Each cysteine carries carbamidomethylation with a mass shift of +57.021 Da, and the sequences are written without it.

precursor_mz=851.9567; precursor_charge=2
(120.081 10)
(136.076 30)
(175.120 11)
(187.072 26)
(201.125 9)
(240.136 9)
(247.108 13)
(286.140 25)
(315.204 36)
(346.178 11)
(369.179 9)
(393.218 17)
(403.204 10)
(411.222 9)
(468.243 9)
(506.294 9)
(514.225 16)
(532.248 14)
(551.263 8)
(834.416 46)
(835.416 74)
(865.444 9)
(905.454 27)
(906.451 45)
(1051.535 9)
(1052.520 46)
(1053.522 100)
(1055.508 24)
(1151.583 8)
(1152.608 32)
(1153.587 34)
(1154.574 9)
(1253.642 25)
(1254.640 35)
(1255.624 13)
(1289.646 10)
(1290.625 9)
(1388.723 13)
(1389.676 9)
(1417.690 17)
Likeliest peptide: (-17.03)-QLVSLQWGHQEVPAK
Estimated probability: 90%
Modifications: cyclisation to pyroglutamate on the N-terminus
Theoretical neutral mass: 1701.8839 Da
Mass error: +8.8 ppm
Matched intensity: 14%
Cleavages seen: 5 of 14
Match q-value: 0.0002
Measured neutral mass: 1701.899 Da
Peaks accounted for: 315.20 [y3], 865.44 [y8], 1051.54 [y9], 411.22 [b4], 1289.65 [b11], 1388.72 [b12], 201.13 [y2-NH3], 393.22 [b4-H2O], 506.29 [b5-H2O]

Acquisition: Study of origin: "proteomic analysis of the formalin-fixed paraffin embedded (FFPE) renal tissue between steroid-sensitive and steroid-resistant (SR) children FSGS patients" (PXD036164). The sample was sourced from Homo sapiens. Recorded for this sample: material: kidney biopsy, formalin-fixed paraffin-embedded; clinical group: focal segmental glomerulosclerosis (children). Proteins were subjected to digestion with trypsin. Acquired on Q Exactive HF with HCD.